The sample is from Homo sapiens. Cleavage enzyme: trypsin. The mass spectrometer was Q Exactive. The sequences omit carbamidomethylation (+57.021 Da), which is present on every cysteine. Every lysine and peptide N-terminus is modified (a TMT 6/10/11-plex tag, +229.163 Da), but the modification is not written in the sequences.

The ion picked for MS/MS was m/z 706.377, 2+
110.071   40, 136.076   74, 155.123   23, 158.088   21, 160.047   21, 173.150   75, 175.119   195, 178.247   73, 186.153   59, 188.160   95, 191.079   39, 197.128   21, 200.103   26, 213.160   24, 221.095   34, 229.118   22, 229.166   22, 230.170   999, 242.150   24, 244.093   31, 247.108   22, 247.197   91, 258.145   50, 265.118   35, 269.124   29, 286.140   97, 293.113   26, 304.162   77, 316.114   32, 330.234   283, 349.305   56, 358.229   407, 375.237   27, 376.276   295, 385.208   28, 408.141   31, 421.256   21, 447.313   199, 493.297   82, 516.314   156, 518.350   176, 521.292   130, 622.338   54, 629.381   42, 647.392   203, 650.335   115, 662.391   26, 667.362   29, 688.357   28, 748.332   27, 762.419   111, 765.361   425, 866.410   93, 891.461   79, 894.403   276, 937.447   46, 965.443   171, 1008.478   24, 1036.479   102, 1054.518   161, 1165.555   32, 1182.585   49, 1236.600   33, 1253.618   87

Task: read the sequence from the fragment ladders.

Precursor m/z 706.377 at 2+ works out to 1410.739 Da neutral mass.

From the C-terminus, the y series, with water plus one proton (19.018) as its origin:
y1 376.276: +357.258 = K(+229.16)
y2 447.313: +71.037 = A
y3 518.350: +71.037 = A
y4 647.392: +129.042 = E
y5 762.419: +115.027 = D
y6 891.461: +129.042 = E
y7 1054.518: +163.057 = Y
Interval from the last y ion to the full peptide (MH+): 357.23 = Q with the terminal +229.16

b series, read from the N-terminus, starting from a proton (1.007):
b1 358.229: +357.222 = Q with the terminal +229.16
b2 521.292: +163.063 = Y
b3 650.335: +129.043 = E
b4 765.361: +115.026 = D
b5 894.403: +129.042 = E
b6 965.443: +71.040 = A
b7 1036.479: +71.036 = A
End of the b ladder to MH+ - H2O: 357.26 = K(+229.16)

Peptide match QYEDEAAK; calc. mass 1410.740 Da.

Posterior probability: 99%
What each peak is:
136.076  imm. Y
230.170  intact tag
265.118  internal YE-CO
293.113  internal YE
316.114  internal DEA
330.234  a1
358.229  b1
376.276  y1
408.141  internal YED
447.313  y2
493.297  a2
518.350  y3
521.292  b2
622.338  a3
629.381  y4-H2O
647.392  y4
650.335  b3
748.332  b4-NH3
762.419  y5
765.361  b4
866.410  a5
891.461  y6
894.403  b5
937.447  a6
965.443  b6
1008.478  a7
1036.479  b7
1054.518  y7